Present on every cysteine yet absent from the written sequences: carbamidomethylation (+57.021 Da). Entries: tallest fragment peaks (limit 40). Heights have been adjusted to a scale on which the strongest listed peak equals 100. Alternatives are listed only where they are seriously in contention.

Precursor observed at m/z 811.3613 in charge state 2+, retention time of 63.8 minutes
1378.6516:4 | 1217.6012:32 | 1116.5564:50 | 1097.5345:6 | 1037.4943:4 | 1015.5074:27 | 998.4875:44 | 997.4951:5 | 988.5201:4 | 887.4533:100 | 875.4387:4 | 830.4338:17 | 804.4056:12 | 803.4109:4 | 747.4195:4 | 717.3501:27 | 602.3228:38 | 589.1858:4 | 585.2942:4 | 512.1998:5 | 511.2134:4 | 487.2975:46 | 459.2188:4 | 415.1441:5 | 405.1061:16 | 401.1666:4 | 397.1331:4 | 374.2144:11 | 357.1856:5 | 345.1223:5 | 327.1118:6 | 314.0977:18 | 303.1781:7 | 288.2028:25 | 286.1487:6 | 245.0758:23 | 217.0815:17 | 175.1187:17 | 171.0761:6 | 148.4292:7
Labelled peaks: y8 at 887.4533, y10 at 1116.5564, y4 at 487.2975, y9-NH3 at 998.4875, y5 at 602.3228, y11 at 1217.6012, y9 at 1015.5074, y6 at 717.3501, b2 at 245.0758, y7 at 830.4338, a2 at 217.0815, y1 at 175.1187, b3 at 405.1061, y3 at 374.2144, y2 at 303.1781, y2-NH3 at 286.1487, y9-H2O at 997.4951, y3-NH3 at 357.1856, y5-NH3 at 585.2942, b5-H2O at 589.1858, int(GLDD) at 401.1666
Interpretation: DECTTQGLDDLAQR
Probability: 0.99
PTMs: only the fixed ones
Monoisotopic mass: 1620.7050 Da
Precursor mass error: +1.9 ppm
Explained intensity: 79%
Cleavages seen: 12 of 13
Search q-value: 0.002
Termini: one end was not made by the enzyme
Residues the ladder does not order: D1-E2

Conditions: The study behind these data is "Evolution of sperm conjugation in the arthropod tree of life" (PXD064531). Conditions of this sample: organism: Lepyronia quadrangularis; material: spermatostyles (pooled from several males); extract: SDS-PAGE gel slice, in-gel tryptic digest; fraction: gel slice 2. Proteolysis: trypsin. Source instrument: Orbitrap Fusion Lumos.